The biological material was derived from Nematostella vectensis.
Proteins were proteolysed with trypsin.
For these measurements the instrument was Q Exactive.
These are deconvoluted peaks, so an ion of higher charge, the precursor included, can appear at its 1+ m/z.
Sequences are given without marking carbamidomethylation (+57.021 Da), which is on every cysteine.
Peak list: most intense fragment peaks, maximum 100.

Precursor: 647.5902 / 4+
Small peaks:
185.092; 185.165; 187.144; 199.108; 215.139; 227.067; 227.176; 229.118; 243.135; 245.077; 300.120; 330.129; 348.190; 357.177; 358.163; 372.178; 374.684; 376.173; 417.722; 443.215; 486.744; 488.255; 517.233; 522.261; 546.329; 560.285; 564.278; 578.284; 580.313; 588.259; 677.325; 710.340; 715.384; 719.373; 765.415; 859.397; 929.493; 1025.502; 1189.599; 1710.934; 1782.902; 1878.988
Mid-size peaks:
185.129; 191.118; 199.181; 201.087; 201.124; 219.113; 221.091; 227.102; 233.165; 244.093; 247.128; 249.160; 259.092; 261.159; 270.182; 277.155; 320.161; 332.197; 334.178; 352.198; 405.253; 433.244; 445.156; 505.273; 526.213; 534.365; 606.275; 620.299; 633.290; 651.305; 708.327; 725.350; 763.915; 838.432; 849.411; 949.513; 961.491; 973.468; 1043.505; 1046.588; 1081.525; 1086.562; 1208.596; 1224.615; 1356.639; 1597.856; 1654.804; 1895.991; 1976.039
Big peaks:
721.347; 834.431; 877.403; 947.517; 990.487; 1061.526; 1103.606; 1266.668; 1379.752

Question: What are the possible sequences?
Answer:
1) LTHPDSPELAFLYGVIITDSKDR | near certain

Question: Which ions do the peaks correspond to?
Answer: [(505.273, "y4"), (620.299, "y5 +D"), (721.347, "y6 +T"), (834.431, "y7 +I"), (417.722, "y7++"), (947.517, "y8 +I"), (1046.588, "y9 +V"), (1103.606, "y10 +G"), (1266.668, "y11 +Y"), (1379.752, "y12 +L"), (763.915, "y13++ +F"), (1597.856, "y14 +A"), (1710.934, "y15 +L"), (215.139, "b2 +LT"), (352.198, "b3 +H"), (564.278, "b5 +PD"), (651.305, "b6 +S"), (374.684, "b7++ +P"), (877.403, "b8 +E"), (990.487, "b9 +L"), (1061.526, "b10 +A"), (1208.596, "b11 +F"), (859.397, "b8-H2O"), (486.744, "b9-H2O++"), (522.261, "b10-H2O++"), (187.144, "a2"), (849.411, "a8"), (185.092, "int(SP)"), (185.129, "int(LA)"), (191.118, "int(AF-CO)"), (199.108, "int(PE-CO)"), (199.181, "int(II-CO)"), (219.113, "int(AF)"), (221.091, "int(YG)"), (227.102, "int(PE)"), (227.176, "int(II)"), (233.165, "int(FL-CO)"), (243.135, "int(EL)"), (249.160, "int(LY-CO)"), (261.159, "int(FL)"), (270.182, "int(GVI)"), (277.155, "int(LY)"), (300.120, "int(PDS)"), (320.161, "int(YGV)"), (332.197, "int(LAF)"), (334.178, "int(LYG)"), (433.244, "int(LYGV)"), (526.213, "int(PDSPE)")]